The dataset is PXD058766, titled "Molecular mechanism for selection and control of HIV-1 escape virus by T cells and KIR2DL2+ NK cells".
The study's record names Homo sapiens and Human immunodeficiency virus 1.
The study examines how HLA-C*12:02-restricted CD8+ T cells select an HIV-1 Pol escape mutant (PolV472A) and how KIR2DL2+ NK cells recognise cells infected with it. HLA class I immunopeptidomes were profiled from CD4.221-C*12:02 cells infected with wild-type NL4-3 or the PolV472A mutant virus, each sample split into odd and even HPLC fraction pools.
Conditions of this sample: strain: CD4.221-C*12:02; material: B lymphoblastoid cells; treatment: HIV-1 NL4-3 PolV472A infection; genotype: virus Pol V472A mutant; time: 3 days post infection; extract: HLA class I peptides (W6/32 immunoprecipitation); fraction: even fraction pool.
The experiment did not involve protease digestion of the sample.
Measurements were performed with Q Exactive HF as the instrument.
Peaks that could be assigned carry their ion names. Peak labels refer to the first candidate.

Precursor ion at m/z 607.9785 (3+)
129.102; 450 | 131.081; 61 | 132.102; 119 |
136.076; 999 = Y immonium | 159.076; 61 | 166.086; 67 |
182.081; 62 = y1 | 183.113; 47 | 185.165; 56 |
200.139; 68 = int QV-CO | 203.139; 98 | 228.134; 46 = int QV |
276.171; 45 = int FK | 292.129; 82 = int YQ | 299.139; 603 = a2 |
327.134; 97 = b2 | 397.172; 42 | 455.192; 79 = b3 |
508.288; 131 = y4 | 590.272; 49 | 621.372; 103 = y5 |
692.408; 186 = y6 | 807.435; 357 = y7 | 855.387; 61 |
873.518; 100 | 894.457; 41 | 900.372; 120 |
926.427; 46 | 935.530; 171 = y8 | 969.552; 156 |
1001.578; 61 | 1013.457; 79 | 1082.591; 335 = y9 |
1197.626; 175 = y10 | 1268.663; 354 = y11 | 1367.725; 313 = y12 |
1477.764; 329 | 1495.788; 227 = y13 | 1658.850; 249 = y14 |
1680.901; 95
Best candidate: YYQVADFKDALARVY
Probability correct: 0.99
Not ruled out: nothing close
Modified residues: none | Calculated monoisotopic mass: 1820.9097 Da | Precursor error: +2.2 ppm | Cleavages seen: 12 of 14 | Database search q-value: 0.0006 | Source protein: Ribonuclease T2 (RNASET2, O00584) | Location: 162-176 | Species: Homo sapiens | Stretches of unproven order: A12-V14